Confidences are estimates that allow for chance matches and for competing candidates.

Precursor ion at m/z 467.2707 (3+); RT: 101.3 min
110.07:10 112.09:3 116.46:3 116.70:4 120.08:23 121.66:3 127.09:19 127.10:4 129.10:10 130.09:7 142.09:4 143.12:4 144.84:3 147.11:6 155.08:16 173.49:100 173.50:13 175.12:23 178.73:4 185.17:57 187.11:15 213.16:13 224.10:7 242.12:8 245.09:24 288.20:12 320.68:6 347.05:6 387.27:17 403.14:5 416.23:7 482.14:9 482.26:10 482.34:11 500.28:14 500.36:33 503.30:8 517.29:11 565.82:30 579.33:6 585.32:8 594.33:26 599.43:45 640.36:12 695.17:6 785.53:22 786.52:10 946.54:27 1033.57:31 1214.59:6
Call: VLGPSC[Carboxymethyl]K[Carboxymethyl]VLVLR [75%] or another sequence or form [25%]
Observed mass: 1398.790 Da
Fragment ions: 112.09 (R-NH3 immonium), 127.09 (int. GP-CO), 155.08 (int. GP), 175.12 (y1), 185.17 (a2), 213.16 (b2), 224.10 (int. GPS-H2O), 242.12 (int. GPS), 288.20 (y2), 387.27 (y3), 500.36 (y4), 517.29 (y8++), 565.82 (y9++), 585.32 (y10-H2O++), 594.33 (y10++), 599.43 (y5), 785.53 (y6), 946.54 (y7), 1033.57 (y8)

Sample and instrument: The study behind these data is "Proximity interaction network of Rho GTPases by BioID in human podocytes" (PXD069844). Sample source (organism): Homo sapiens. The sample: material: immortalized podocytes, streptavidin pulldown; treatment: BioID bait Rac1; genotype: nucleotide-free mutant. The proteins had been digested by trypsin. Instrument of acquisition: Orbitrap Fusion.